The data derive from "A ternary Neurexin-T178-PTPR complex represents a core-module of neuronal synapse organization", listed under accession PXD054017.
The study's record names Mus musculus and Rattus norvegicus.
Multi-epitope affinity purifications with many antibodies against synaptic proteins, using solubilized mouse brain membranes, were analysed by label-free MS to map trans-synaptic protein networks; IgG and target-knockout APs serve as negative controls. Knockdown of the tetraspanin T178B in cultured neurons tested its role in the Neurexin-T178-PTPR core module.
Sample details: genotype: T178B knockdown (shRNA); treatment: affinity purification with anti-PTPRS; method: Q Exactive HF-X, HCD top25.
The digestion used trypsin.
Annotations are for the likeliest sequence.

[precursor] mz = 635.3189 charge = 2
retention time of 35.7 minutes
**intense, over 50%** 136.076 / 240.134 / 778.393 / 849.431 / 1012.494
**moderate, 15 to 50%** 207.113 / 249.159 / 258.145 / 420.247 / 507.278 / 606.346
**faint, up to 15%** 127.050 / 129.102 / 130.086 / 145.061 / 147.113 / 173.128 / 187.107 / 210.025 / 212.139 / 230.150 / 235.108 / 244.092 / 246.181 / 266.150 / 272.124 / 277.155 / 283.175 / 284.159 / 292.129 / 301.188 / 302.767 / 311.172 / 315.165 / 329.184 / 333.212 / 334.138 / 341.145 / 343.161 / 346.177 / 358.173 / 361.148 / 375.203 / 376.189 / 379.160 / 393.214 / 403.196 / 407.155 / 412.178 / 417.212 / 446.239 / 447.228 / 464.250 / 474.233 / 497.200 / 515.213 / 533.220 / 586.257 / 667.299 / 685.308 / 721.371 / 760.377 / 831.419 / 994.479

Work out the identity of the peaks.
{"849.431": "y9", "778.393": "y8", "1012.494": "y10", "240.134": "b3-H2O", "136.076": "immonium Y", "606.346": "y6", "507.278": "y5", "258.145": "b3", "207.113": "int(YA-CO)", "420.247": "y4", "249.159": "int(IY-CO)", "235.108": "int(YA)", "721.371": "y7", "333.212": "y3", "277.155": "int(IY)", "147.113": "y1", "129.102": "y1-H2O", "246.181": "y2", "343.161": "int(AGDV)", "130.086": "y1-NH3", "244.092": "int(AGD)", "230.150": "a3", "831.419": "y9-H2O", "145.061": "b2", "292.129": "int(YAG)", "760.377": "y8-H2O", "994.479": "y10-H2O", "127.050": "b2-H2O", "407.155": "int(YAGD)", "474.233": "b5-H2O", "272.124": "int(GDV)", "403.196": "b4-H2O", "187.107": "int(VS)"}

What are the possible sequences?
{"GSIYAGDVSSSVK": "confident, 99%"}

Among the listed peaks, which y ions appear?
y1, y2, y3, y4, y5, y6, y7, y8, y9 and y10.

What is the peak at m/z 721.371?
m/z 721.371: y7, the last 7 residues (DVSSSVK), charge 1+.